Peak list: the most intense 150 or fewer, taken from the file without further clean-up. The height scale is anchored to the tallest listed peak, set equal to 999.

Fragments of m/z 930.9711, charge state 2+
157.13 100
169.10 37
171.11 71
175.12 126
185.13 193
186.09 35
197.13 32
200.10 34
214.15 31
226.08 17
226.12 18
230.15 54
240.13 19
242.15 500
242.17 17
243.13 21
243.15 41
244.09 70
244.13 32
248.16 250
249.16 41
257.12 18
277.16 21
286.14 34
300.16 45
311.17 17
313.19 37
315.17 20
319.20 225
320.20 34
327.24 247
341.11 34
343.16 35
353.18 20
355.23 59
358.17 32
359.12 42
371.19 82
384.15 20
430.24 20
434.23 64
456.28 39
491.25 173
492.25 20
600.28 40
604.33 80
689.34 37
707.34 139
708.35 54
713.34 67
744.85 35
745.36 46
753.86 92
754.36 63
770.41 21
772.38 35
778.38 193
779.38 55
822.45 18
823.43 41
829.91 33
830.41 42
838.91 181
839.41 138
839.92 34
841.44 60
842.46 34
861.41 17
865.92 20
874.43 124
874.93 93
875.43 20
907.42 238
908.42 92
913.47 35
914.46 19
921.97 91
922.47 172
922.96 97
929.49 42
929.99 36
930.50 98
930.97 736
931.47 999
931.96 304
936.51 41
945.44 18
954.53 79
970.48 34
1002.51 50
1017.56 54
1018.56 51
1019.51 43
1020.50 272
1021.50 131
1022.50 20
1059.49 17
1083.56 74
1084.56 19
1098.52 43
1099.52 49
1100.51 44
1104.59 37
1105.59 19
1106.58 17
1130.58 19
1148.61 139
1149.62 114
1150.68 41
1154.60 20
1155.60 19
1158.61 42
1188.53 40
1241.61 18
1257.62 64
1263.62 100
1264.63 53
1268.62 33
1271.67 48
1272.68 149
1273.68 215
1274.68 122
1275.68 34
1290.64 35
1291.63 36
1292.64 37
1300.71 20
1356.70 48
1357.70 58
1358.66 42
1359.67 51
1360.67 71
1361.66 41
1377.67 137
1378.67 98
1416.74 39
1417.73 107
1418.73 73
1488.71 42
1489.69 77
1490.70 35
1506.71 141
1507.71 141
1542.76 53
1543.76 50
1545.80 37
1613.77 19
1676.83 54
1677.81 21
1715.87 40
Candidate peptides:
- LAGIENDKLEACLGDATK, confident, 99%
Modifications: none
Precursor error: -1.2 ppm
Matched intensity: 72%
Bond coverage: 16 of 17
Taxon: Ruegeria pomeroyi
Neutral mass: 1859.928 Da
Residues the ladder does not order: T17-K18
Assigned peaks: 931.47 = precursor 2+ iso1; 930.97 = precursor 2+; 242.15 = b(3); 1020.50 = y(10); 248.16 = y(2); 327.24 = a(4); 907.42 = y(9); 319.20 = y(3); 778.38 = y(8); 185.13 = b(2); 838.91 = y(16) 2+; 491.25 = y(5); 922.47 = precursor-NH3 2+; 1506.71 = y(14); 1507.71 = y(14) iso1; 1148.61 = y(11); 707.34 = y(7); 839.41 = y(16) 2+ iso1; 1377.67 = y(13); 1021.50 = y(10) iso1; 874.43 = y(17) 2+; 157.13 = a(2); 1263.62 = y(12); 1378.67 = y(13) iso1; 922.96 = precursor-NH3 2+ iso1; 874.93 = y(17) 2+ iso1; 908.42 = y(9) iso1; 753.86 = y(14) 2+; 921.97 = precursor-H2O 2+; 371.19 = int. AGIE; 604.33 = y(6); 954.53 = b(9); 1489.69 = y(14)-NH3; 1083.56 = b(10); 171.11 = int. GI; 1360.67 = y(13)-H2O iso1; 244.09 = int. EN; 713.34 = b(7); 434.23 = y(4); 1257.62 = b(12); 754.36 = y(14) 2+ iso1; 841.44 = b(8); 355.23 = b(4); 779.38 = y(8) iso1; 1676.83 = y(16); 230.15 = y(2)-H2O; 1542.76 = b(15); 1264.63 = y(12) iso1; 1359.67 = y(13)-H2O; 1543.76 = b(15) iso1; 745.36 = y(14)-H2O 2+ iso1; 300.16 = int. GIE; 359.12 = int. END; 830.41 = y(16)-H2O 2+ iso1; 1488.71 = y(14)-H2O; 823.43 = b(8)-H2O; 1361.66 = y(13)-H2O iso2; 936.51 = b(9)-H2O; 243.15 = b(3) iso1; 689.34 = y(13) 2+; 1490.70 = y(14)-NH3 iso1; 744.85 = y(14)-H2O 2+; 341.11 = int. END-H2O; 320.20 = y(3) iso1; 839.92 = y(16) 2+ iso2; 286.14 = int. LGD; 829.91 = y(16)-H2O 2+; 244.13 = int. DK; 358.17 = int. NDK; 214.15 = a(3); 243.13 = int. IE; 1154.60 = b(11); 875.43 = y(17) 2+ iso2; 492.25 = y(5) iso1; 865.92 = y(17)-NH3 2+; 1022.50 = y(10) iso2; 1130.58 = y(11)-H2O; 1613.77 = b(16); 1084.56 = b(10) iso1; 1155.60 = b(11) iso1; 226.08 = int. EN-H2O

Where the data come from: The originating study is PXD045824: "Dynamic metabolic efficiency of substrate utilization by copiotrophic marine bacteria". Organisms in this study: Alteromonas macleodii and Ruegeria pomeroyi DSS-3. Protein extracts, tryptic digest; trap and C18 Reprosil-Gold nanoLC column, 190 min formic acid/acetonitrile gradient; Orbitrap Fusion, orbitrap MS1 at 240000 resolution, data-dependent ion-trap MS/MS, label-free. Sample details: strain: DSS-3; material: cells; medium: acetate. The peptides result from digestion with trypsin. Spectrometer: Orbitrap Fusion.